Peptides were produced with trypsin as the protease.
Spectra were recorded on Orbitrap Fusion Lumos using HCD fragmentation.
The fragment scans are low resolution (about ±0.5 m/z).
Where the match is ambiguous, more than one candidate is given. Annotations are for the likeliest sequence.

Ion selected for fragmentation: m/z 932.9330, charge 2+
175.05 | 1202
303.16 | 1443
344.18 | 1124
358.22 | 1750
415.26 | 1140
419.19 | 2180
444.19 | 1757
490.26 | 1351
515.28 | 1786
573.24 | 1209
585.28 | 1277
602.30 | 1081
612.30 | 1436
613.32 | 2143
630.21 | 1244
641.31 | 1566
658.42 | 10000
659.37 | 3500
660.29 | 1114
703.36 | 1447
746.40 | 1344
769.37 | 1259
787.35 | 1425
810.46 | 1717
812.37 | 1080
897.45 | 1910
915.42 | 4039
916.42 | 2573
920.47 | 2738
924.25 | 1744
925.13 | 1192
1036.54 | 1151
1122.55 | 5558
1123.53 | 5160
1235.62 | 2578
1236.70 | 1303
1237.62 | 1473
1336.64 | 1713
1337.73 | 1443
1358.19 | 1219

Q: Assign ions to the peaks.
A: {"175.05": "y1", "303.16": "y2", "358.22": "b3", "415.26": "b4", "602.30": "a6", "612.30": "b6-H2O", "613.32": "b6-NH3", "630.21": "b6", "641.31": "y5-NH3", "658.42": "y5", "659.37": "y5 isotope", "812.37": "b8-H2O", "920.47": "y7", "924.25": "p-H2O²⁺", "1122.55": "y9", "1235.62": "y10", "1236.70": "y10 isotope", "1336.64": "y11", "1337.73": "y11 isotope"}

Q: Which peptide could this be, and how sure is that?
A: IDEGNTLSDFDPEEKR
Reliability: very strong, 99%

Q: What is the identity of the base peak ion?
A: You are looking at y5 at m/z 658.42, which corresponds to the last 5 residues (PEEKR), charge 1+.

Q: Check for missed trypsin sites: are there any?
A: After K15; 1 in total.